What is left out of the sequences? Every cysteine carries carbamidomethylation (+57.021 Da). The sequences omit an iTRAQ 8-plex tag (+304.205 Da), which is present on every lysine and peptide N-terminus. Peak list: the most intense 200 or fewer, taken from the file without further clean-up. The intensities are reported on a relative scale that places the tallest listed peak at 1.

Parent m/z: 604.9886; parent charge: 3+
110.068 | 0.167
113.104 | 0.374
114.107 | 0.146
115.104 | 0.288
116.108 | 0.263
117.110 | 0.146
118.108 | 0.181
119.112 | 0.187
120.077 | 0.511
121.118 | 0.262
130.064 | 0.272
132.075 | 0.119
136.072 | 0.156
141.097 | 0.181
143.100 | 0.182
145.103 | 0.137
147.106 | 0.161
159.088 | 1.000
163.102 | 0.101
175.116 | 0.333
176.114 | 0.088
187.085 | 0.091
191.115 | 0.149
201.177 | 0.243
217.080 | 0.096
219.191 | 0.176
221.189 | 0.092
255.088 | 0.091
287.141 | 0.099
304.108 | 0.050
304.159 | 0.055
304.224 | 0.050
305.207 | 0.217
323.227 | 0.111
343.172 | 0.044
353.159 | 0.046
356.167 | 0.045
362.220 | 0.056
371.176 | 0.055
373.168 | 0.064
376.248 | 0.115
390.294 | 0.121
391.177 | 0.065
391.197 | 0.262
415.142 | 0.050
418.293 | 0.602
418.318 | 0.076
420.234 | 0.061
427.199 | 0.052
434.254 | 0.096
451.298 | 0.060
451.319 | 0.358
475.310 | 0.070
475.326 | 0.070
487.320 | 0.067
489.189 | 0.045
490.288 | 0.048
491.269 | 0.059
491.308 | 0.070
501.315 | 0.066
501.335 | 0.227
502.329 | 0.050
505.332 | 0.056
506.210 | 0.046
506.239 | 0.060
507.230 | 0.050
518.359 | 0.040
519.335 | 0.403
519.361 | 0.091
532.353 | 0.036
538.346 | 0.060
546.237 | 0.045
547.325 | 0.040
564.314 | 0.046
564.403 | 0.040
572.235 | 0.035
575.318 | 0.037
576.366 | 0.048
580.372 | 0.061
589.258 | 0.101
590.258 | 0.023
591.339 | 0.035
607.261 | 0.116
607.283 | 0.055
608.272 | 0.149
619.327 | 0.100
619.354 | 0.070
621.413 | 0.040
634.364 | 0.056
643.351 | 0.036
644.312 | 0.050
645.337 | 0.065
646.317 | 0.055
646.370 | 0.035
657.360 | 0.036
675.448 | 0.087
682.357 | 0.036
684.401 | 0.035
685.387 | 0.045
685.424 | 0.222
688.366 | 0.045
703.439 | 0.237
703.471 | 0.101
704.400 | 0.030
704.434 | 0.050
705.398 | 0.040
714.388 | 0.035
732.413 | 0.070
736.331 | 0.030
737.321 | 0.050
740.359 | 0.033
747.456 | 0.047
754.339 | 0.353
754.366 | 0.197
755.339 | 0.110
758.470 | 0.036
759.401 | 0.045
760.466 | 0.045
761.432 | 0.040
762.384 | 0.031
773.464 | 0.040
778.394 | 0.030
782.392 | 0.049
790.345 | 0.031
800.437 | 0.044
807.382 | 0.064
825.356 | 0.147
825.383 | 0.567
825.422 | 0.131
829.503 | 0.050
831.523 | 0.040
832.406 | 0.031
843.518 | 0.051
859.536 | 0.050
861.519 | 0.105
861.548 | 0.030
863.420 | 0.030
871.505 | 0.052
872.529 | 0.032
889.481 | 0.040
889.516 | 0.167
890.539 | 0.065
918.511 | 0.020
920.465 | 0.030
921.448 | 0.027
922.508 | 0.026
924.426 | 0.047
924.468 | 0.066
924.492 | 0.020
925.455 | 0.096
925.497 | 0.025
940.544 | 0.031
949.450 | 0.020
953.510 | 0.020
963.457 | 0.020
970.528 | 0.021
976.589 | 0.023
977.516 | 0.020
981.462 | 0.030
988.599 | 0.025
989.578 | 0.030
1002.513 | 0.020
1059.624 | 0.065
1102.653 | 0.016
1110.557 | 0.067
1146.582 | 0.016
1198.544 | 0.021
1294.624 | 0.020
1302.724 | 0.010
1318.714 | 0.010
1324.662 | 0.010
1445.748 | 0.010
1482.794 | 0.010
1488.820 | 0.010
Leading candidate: ITPSWVAFTDSER
Confidence: near certain
Mods: only the fixed ones; Monoisotopic mass: 1811.9361 Da; Precursor mass error: +4.4 ppm; Measured neutral mass: 1811.944 Da
Explained peaks:
* 113.104 = tag reporter
* 114.107 = tag reporter
* 115.104 = tag reporter
* 116.108 = tag reporter
* 117.110 = tag reporter
* 118.108 = tag reporter
* 119.112 = tag reporter
* 121.118 = tag reporter
* 175.116 = y1
* 287.141 = y2-NH3
* 304.159 = y2
* 390.294 = a1
* 391.197 = y3
* 418.293 = b1
* 489.189 = y4-NH3
* 501.335 = b2-H2O
* 506.210 = y4
* 519.335 = b2
* 589.258 = y5-H2O
* 590.258 = y5-H2O isotope
* 607.261 = y5
* 685.424 = b4-H2O
* 703.439 = b4
* 736.331 = y6-H2O
* 737.321 = y6-NH3
* 754.339 = y6
* 755.339 = y6 isotope
* 825.383 = y7
* 871.505 = b5-H2O
* 889.516 = b5
* 924.426 = y8
* 1059.624 = b7
* 1294.624 = y11

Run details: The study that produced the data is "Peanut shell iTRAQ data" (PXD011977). This one is from Arachis hypogaea. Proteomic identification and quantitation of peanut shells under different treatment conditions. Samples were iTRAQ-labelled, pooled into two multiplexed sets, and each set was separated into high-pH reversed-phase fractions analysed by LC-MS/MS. Conditions of this sample: run type: fraction series; material: shell; extract: high-pH reversed-phase peptide fraction; itraq channels: mixed treatment conditions. The protein sample was treated with trypsin for digestion. Instrument of acquisition: TripleTOF 5600.